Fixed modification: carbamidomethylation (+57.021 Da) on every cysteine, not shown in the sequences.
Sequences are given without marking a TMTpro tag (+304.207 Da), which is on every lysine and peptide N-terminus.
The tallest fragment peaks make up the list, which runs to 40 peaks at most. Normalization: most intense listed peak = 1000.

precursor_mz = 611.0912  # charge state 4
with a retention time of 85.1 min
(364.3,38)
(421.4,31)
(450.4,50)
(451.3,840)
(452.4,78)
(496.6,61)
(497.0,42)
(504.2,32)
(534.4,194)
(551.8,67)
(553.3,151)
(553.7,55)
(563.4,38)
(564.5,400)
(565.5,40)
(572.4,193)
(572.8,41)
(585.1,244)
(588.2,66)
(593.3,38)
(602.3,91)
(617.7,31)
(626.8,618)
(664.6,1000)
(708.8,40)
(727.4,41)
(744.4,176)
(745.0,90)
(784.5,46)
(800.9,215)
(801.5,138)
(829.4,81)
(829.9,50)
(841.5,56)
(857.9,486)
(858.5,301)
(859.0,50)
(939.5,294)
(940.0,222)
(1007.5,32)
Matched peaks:
ion	m/z
y1 +K	451.3
y2 +L	564.5
y3 +Y	727.4
y3 2+	364.3
y4 +G	784.5
y5 +G	841.5
y5 2+	421.4
b11 2+	708.8
b12 2+ +A	744.4
b13 2+ +I	800.9
b14 2+ +G	829.4
b15 2+ +G	857.9
b16 2+ +Y	939.5
y1 iso1	452.4
y2 iso1	565.5
Possible sequences: {"GRPGSWGDGIEAIGGYLK": "highly likely, 90%"}
Modifications: only the fixed ones
Formula: C98[13C]14H175N25[15N]4O31
Precursor error: -0.1 ppm
Cleavages seen: 7 of 17
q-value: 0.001
From protein: D-alanyl-D-alanine carboxypeptidase (KY5_3125c, A0A291Q9J2)
Position in protein: 353-370
Neutral mass: 2440.336 Da
Stretches of unproven order: G1-E11

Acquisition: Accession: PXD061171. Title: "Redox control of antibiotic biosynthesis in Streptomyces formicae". The biological material was derived from Streptomyces formicae. Sample conditions: material: whole-cell biomass; medium: SFM agar; time: 5 days growth. Digestion of the proteins employed trypsin. Spectra were recorded on Orbitrap Eclipse using CID fragmentation. Low-resolution MS/MS; allow 0.5 m/z on fragment masses.